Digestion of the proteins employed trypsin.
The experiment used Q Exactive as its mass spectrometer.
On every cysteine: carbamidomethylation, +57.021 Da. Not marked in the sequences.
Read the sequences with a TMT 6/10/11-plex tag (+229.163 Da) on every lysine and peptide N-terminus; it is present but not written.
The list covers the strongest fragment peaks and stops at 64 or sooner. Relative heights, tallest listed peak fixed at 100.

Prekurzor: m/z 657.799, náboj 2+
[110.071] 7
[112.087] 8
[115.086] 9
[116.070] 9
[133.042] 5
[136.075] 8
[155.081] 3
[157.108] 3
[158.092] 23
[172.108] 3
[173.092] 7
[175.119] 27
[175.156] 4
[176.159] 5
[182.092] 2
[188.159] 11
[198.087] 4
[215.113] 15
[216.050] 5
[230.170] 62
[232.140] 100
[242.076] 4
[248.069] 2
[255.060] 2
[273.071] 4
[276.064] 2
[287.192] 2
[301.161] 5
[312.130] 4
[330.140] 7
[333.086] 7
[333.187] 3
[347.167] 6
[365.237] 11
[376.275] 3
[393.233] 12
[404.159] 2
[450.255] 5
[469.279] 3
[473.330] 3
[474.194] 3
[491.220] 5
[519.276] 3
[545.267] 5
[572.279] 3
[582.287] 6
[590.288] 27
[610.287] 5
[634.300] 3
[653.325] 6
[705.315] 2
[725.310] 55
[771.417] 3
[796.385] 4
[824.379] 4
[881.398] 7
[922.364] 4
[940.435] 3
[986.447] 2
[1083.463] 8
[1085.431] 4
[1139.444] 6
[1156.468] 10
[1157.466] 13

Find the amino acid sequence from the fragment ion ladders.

The precursor ion at m/z 657.799 carries charge 2+, so its neutral mass is 1313.583 Da.

y ions read from the C-terminal end; the starting point is water plus a proton (19.018):
y1 175.119: +156.101 = R
y2 232.140: +57.021 = G
y3 347.167: +115.027 = D
y5 491.220: +144.053 = tentatively G + S, order unknown
y6 590.288: +99.068 = V
y7 705.315: +115.027 = D
y9 922.364: +217.049 = tentatively C(+57.02) + G, order unknown
Subtract the last y ion from the whole peptide (MH+): 392.23 = Y with the terminal +229.16

b series, N-terminal end first, starting from the mass of a proton (1.007):
b1 393.233: +392.226 = Y with the terminal +229.16
b2 450.255: +57.022 = G
b3 610.287: +160.032 = C(+57.02)
b4 725.310: +115.023 = D
b5 824.379: +99.069 = V
b6 881.398: +57.019 = G
b8 1083.463: +202.065 = tentatively A + M, or D + S, order unknown
From the last b ion to the whole peptide (MH+, less water): 213.12 = tentatively G + R, or N + V, order unknown

From b 881.398, y 347.167 and the neutral mass: 87.03 = S

This spectrum was matched to YGCDVGSDGR, which has a computed mass of 1313.587 Da.

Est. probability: 0.99
Interpreted peaks:
112.087,imm(R-NH3)
133.042,imm(C(cam))
136.075,imm(Y)
157.108,y1-H2O
158.092,y1-NH3
175.119,y1
215.113,y2-NH3
230.170,intact tag
232.140,y2
248.069,int. CD-CO
276.064,int. CD
330.140,y3-NH3
333.086,int. GCD
347.167,y3
365.237,a1
393.233,b1
450.255,b2
474.194,y5-NH3
491.220,y5
572.279,y6-H2O
582.287,a3
590.288,y6
610.287,b3
705.315,y7
725.310,b4
796.385,a5
824.379,b5
881.398,b6
922.364,y9
1083.463,b8